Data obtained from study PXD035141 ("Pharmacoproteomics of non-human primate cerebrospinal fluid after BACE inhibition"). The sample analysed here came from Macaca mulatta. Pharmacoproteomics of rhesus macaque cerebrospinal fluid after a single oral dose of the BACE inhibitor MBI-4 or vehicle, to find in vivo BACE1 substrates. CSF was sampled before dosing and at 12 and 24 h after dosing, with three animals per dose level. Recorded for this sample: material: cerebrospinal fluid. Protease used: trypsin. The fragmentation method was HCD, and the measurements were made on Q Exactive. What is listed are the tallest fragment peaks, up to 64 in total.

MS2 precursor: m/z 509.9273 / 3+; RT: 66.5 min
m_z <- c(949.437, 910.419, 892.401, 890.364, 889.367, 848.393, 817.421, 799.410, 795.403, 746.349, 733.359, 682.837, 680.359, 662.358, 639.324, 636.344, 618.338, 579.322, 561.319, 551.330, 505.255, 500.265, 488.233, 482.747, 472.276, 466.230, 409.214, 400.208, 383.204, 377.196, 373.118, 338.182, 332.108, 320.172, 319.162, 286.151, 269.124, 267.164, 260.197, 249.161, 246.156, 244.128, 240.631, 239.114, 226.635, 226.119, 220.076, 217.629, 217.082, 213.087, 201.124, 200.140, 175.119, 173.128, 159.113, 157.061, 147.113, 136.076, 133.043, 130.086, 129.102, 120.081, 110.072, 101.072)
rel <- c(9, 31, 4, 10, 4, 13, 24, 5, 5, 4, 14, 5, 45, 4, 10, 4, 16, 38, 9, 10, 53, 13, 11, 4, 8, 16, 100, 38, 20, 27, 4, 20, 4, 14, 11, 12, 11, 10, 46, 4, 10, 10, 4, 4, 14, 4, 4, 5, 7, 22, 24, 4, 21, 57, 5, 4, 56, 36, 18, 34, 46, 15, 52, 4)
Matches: {"ERPPVTDDLQMAR": "90%"}
Theoretical neutral mass: 1526.7511 Da
Precursor mass error: +5.8 ppm
Matched intensity: 28%
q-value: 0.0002
Taxon: Macaca mulatta
Peak labels: 101.072 is immonium Q | 175.119 is y1 | 240.631 is b4 2+ | 246.156 is y2 | 269.124 is b2-NH3 | 286.151 is b2 | 332.108 is TDD internal | 377.196 is y3 | 383.204 is b3 | 488.233 is y4-NH3 | 505.255 is y4 | 551.330 is a5 | 561.319 is b5-H2O | 579.322 is b5 | 618.338 is y5 | 662.358 is b6-H2O | 733.359 is y6 | 795.403 is b7 | 848.393 is y7 | 910.419 is b8 | 949.437 is y8